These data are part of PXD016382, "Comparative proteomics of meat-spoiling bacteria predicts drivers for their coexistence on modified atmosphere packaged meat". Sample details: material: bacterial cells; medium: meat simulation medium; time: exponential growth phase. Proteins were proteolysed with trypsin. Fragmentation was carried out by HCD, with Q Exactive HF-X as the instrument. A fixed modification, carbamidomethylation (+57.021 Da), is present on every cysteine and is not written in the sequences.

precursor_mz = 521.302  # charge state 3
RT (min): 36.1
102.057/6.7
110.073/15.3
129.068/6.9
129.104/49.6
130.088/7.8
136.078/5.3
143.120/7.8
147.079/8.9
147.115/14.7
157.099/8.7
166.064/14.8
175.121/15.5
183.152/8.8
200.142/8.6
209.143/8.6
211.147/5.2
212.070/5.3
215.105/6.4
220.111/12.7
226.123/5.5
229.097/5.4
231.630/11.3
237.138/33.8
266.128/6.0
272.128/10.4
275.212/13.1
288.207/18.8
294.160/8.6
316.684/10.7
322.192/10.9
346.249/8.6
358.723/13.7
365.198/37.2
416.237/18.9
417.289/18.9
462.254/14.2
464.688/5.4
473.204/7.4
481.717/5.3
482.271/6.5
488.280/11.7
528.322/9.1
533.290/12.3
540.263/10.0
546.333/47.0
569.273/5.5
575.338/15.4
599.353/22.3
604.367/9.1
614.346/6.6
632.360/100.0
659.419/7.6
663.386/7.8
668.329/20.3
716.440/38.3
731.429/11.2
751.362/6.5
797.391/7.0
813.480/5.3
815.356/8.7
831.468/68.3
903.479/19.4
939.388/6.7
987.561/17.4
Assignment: VHGAPLGVDGIEAAKK, probability 0.99
Modifications: none | Explained intensity: 79% | Observed mass: 1560.884 Da
Peak labels: E immonium 102.057 | H immonium 110.073 | int(GA) 129.068 | y1-H2O+ 129.104 | y1-NH3+ 130.088 | y1+ 147.115 | int(GV) 157.099 | int(PL-CO) 183.152 | int(AK) 200.142 | a2+ 209.143 | int(PL) 211.147 | int(VD) 215.105 | int(GAP) 226.123 | b5++ 231.630 | b2+ 237.138 | int(HGA) 266.128 | int(GVD) 272.128 | y2+ 275.212 | b3+ 294.160 | b7++ 316.684 | y3+ 346.249 | y7++ 358.723 | b4+ 365.198 | y8++ 416.237 | y4+ 417.289 | b5+ 462.254 | int(PLGVD) 482.271 | y15+++ 488.280 | y5-H2O+ 528.322 | y5+ 546.333 | b6+ 575.338 | y12++ 599.353 | a7+ 604.367 | b7-H2O+ 614.346 | b7+ 632.360 | y6+ 659.419 | y14++ 663.386 | y7+ 716.440 | b8+ 731.429 | y8+ 831.468 | b10+ 903.479 | y10+ 987.561